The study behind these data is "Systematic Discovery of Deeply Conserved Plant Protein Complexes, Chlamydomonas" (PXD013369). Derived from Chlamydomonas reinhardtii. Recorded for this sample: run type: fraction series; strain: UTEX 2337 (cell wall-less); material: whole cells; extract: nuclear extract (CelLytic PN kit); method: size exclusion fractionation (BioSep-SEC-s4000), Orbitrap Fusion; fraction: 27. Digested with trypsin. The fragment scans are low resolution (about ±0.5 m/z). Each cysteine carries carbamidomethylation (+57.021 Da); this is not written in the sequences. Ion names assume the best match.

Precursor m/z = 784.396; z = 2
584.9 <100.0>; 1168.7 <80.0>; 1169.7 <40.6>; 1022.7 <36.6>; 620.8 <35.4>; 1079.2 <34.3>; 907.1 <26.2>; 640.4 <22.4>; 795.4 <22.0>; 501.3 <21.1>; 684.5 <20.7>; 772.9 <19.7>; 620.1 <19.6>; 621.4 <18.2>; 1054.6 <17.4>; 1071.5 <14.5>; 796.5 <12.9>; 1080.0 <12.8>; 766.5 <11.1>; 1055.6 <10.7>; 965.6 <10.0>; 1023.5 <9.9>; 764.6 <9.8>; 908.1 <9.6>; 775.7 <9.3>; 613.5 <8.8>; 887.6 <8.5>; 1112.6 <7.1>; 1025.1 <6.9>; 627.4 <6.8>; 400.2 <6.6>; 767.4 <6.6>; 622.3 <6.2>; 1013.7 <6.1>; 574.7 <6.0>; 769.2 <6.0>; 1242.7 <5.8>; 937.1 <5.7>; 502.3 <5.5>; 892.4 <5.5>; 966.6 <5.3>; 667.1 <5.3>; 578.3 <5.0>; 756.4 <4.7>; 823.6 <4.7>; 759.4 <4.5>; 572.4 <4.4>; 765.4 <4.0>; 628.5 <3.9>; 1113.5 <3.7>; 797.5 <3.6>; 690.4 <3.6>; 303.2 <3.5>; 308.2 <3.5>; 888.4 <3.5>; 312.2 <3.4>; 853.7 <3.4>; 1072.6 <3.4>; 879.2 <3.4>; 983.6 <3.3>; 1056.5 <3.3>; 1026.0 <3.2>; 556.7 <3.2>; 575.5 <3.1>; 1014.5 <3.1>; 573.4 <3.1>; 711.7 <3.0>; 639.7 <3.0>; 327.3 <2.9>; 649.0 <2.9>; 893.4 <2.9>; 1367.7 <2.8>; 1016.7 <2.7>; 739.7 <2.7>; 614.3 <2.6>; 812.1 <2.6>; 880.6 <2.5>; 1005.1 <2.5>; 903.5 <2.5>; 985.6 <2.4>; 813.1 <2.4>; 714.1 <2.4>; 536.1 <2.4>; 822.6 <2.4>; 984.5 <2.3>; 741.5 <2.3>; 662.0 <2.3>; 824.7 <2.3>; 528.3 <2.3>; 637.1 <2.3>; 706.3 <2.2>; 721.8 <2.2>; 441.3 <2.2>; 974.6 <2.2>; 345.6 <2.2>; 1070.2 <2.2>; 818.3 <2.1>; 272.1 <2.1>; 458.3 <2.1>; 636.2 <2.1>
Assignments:
  272.1 b3
  312.2 y2
  400.2 b4
  441.3 y3
  584.9 y10++
  627.4 y5
  684.5 y12++
  756.4 y6
  775.7 parent-H2O++
  795.4 b8-NH3
  796.5 b8-NH3 isotope
  903.5 y7
  1054.6 y9-NH3
  1055.6 y9-NH3 isotope
  1071.5 y9
  1072.6 y9 isotope
  1168.7 y10
  1169.7 y10 isotope
  1367.7 y12
Peptide call: TVAQPPAFESVEHR
Match probability: 98%
Modified residues: none | Chemical formula: C69H106N20O22 | Theoretical neutral mass: 1566.7791 Da | Intensity explained: 40% | Cleavages seen: 9 of 13 | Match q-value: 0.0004 | Protein's organism: Chlamydomonas reinhardtii | Order not shown by the fragments: T1-V2, P6-A7, S10-V11, H13-R14